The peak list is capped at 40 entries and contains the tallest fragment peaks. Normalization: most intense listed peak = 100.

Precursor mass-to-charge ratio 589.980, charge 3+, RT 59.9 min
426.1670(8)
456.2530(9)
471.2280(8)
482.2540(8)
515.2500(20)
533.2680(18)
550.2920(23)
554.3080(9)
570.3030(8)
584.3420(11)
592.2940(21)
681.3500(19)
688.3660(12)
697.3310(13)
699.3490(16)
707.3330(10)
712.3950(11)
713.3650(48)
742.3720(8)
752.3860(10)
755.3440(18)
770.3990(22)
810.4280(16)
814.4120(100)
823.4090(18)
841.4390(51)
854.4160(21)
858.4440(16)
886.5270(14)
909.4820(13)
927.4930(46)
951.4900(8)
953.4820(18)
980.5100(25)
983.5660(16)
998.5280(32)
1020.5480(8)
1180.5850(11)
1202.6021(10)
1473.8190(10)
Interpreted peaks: 550.2920 y4, 713.3650 y5, 814.4120 y6, 927.4930 y7, 998.5280 y8, 584.3420 b5, 770.3990 b7, 841.4390 b8, 533.2680 y4-NH3, 909.4820 y7-H2O, 980.5100 y8-H2O, 681.3500 b6-H2O, 752.3860 b7-H2O
Suggested sequence: EKVVQDAALTYQQFK
Confidence: strong
Close rivals: -
Formula: C80H126N20O25
Explained intensity: 55%
Bonds covered: 6 of 14
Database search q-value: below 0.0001
Species: Homo sapiens
Observed mass: 1766.918 Da

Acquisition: Source species: Homo sapiens. The study examines protein persulfidation and total proteome changes in esophageal epithelium across healthy squamous, reflux-exposed (GERD) and metaplastic (Barrett's esophagus) tissue from patients. Experimental models altering hydrogen sulfide levels are also used. Sample details: material: esophageal biopsy. The protein sample was treated with trypsin for digestion. Source instrument: timsTOF Pro 2.